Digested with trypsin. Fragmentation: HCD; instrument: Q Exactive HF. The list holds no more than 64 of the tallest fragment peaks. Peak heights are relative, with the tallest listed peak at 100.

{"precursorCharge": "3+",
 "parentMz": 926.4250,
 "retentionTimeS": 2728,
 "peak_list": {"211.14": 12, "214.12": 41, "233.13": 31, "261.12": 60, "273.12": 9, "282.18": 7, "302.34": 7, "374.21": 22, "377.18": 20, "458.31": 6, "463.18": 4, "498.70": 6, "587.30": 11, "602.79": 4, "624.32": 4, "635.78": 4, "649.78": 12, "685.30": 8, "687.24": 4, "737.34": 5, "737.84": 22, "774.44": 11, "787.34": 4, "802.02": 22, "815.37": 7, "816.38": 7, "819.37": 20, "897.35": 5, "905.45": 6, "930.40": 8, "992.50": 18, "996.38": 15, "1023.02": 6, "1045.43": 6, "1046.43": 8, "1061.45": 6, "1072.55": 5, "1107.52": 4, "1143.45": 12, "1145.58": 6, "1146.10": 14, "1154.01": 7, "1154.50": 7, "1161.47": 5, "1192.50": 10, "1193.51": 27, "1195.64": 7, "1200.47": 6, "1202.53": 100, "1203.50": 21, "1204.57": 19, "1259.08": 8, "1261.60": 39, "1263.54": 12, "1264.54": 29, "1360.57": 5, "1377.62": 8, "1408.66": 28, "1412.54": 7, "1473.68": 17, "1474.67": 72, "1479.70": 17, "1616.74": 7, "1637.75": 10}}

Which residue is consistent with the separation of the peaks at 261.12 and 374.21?
Observed 113.09, residue mass 113.08, matched to leucine or isoleucine (L/I).

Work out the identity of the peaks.
458.31 y4
774.44 y7 +GC[Carbamidomethyl]V
905.45 y8 +M
992.50 y9 +S
1107.52 y10 +D
1204.57 y11 +P
602.79 y11++
1261.60 y12 +G
1408.66 y13 +F
1479.70 y14 +A
1616.74 y15 +H
1154.01 y21++
1202.53 y22++ +P
802.02 y22+++
1259.08 y23++ +I
261.12 b2 +YP
374.21 b3 +I
1161.47 b10
649.78 b11++ +H
685.30 b12++ +A
787.34 b14++ +FG
1193.51 y22-H2O++
233.13 a2
211.14 int(PI)
687.24 int(PGENC[Carbamidomethyl]E)

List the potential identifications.
1. YPIPGENC[Carbamidomethyl]ETHAFGPDSMGC[Carbamidomethyl]VGLLR | 99%